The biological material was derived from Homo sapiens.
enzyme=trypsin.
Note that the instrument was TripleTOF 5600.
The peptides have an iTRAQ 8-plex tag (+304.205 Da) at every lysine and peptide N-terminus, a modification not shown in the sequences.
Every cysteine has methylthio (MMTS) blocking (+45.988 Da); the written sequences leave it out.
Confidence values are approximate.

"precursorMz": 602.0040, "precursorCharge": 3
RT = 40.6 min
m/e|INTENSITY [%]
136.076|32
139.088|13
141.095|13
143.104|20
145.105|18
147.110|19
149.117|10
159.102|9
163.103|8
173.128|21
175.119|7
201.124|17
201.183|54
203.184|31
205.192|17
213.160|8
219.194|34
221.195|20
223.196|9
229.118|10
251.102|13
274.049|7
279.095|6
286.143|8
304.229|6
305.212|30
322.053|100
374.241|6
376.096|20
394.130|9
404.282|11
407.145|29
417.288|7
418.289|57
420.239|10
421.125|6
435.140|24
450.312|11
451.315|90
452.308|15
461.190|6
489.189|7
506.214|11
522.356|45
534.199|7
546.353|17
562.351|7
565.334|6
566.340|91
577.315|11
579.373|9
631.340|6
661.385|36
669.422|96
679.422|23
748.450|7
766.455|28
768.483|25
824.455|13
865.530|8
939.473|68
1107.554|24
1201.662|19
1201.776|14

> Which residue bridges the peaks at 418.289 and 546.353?
The separation is 128.064, consistent with glutamine (Q) at residue mass 128.059.

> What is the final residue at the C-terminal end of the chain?
Lysine (K)

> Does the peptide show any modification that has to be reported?
Modifications to report: none.

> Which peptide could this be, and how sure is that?
IQDYDVSLDK
Chance of being right: 99%

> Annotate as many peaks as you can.
136.076  imm(Y)
305.212  tag ion
418.289  b1
451.315  y1
546.353  b2
566.340  y2
661.385  b3
679.422  y3
748.450  y4-H2O
766.455  y4
824.455  b4
865.530  y5
939.473  b5
1107.554  b7-H2O

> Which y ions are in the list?
y1, y2, y3, y4 and y5.

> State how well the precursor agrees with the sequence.
Theory gives m/z 602.0031; the error is then +1.4 ppm.

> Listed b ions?
b1, b2, b3, b4 and b5.